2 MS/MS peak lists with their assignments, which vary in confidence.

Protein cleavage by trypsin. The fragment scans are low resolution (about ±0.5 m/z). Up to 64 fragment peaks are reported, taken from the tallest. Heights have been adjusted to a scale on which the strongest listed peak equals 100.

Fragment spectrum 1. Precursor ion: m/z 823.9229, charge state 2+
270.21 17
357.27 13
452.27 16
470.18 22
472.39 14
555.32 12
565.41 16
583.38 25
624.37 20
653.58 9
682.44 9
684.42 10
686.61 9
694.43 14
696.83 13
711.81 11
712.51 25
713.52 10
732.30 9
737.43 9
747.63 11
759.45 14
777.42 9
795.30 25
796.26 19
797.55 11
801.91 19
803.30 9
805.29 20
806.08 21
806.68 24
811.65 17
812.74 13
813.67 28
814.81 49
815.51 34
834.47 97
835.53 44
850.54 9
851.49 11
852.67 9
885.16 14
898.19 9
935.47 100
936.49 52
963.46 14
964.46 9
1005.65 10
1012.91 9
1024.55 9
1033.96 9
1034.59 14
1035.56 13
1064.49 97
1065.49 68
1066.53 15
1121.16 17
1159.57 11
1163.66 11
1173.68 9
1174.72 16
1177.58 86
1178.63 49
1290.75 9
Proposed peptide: PDGSIIETPITSNFR (almost certain)
Monoisotopic mass: 1645.8312 Da | Intensity explained: 60% | Backbone bonds with an ion: 8 of 14
Marked peaks: 624.37 y5, 737.43 y6, 834.47 y7, 935.47 y8, 1064.49 y9, 1177.58 y10, 1290.75 y11, 270.21 b3, 357.27 b4, 470.18 b5, 583.38 b6, 712.51 b7, 452.27 b5-H2O, 565.41 b6-H2O, 694.43 b7-H2O, 1005.65 b10-H2O, 555.32 a6, 814.81 precursor-H2O 2+, 713.52 b7 iso1, 835.53 y7 iso1, 936.49 y8 iso1, 1065.49 y9 iso1, 1178.63 y10 iso1

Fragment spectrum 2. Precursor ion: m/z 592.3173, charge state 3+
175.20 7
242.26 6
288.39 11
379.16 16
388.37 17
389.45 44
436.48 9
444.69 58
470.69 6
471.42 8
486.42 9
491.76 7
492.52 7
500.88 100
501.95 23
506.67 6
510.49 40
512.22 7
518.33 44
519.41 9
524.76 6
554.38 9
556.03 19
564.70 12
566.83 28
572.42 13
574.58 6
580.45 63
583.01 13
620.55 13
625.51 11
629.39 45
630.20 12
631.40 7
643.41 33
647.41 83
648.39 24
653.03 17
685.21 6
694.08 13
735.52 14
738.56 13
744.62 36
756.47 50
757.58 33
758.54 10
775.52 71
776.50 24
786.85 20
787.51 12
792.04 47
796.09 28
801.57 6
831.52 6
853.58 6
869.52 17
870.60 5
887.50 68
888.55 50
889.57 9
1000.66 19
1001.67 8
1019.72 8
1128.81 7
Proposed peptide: SPLLQLPHIEEDN(deam)LR (about even) / LDEESLAELSSLSILR (less likely)
Marked peaks under the best match: 175.20 y1, 288.39 y2, 518.33 y4, 647.41 y5, 796.09 y13 2+, 1128.81 b10, 629.39 b11 2+, 744.62 b13 2+, 436.48 y7-H2O 2+, 556.03 b10-H2O 2+, 620.55 b11-H2O 2+, 735.52 b13-H2O 2+, 792.04 b14-H2O 2+, 519.41 y4 iso1, 648.39 y5 iso1